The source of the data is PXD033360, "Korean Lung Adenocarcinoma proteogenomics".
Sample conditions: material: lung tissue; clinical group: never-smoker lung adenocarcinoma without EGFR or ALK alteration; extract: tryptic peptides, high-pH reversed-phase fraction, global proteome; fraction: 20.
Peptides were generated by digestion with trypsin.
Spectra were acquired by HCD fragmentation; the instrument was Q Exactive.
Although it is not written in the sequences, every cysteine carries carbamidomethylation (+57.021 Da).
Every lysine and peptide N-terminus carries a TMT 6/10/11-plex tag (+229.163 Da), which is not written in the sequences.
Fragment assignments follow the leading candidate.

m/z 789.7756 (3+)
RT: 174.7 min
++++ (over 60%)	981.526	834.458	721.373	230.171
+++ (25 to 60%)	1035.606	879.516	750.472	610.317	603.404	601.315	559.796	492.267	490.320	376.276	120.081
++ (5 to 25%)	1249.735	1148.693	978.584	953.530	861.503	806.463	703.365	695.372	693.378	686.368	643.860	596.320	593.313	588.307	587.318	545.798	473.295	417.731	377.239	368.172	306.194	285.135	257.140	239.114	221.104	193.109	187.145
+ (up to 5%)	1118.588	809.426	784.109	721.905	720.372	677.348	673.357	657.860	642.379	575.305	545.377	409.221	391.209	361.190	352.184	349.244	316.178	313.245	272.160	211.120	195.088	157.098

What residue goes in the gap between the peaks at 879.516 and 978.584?
A residue mass of 99.068, that of valine (V), matches the observed gap of 99.068.

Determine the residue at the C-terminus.
That is lysine (K).

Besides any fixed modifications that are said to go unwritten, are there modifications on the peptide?
None.

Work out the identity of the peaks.
y(1) +K = 376.276 | y(2) +N = 490.320 | y(3) +L = 603.404 | y(4) +F = 750.472 | y(5) +E = 879.516 | y(6) +V = 978.584 | y(7) +G = 1035.606 | y(8) +I = 1148.693 | y(9) +T = 1249.735 | b(1) +F = 377.239 | b(2) +D = 492.267 | b(3) +T = 593.313 | b(4) +Q = 721.373 | b(5) +L = 834.458 | b(6) +F = 981.526 | b(7) +H = 1118.588 | b(7)^2 = 559.796 | b(8)^2 +T = 610.317 | b(10)^2 +IG = 695.372 | b(12)^2 +VE = 809.426 | y(2)-NH3 = 473.295 | y(5)-H2O = 861.503 | b(3)-H2O = 575.305 | b(4)-H2O = 703.365 | b(8)-H2O^2 = 601.315 | b(9)-H2O^2 = 657.860 | b(10)-H2O^2 = 686.368 | a(1) = 349.244 | a(4) = 693.378 | a(5) = 806.463 | a(6) = 953.530 | precursor-NH3^3 = 784.109 | internal GV = 157.098 | internal HT-CO = 211.120 | internal HT-H2O = 221.104 | internal HT = 239.114 | internal FH-CO = 257.140 | internal TIG = 272.160 | internal FH = 285.135 | internal HTIG = 409.221 | F immonium = 120.081 | intact tag = 230.171

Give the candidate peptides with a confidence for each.
FDTQLFHTIGVEFLNK [near certain]

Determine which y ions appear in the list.
y1, y2, y3, y4, y5, y6, y7, y8 and y9.

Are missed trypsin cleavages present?
None.

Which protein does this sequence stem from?
Ras-related protein Rab-9A (RAB9A, P51151), residues 32 to 47.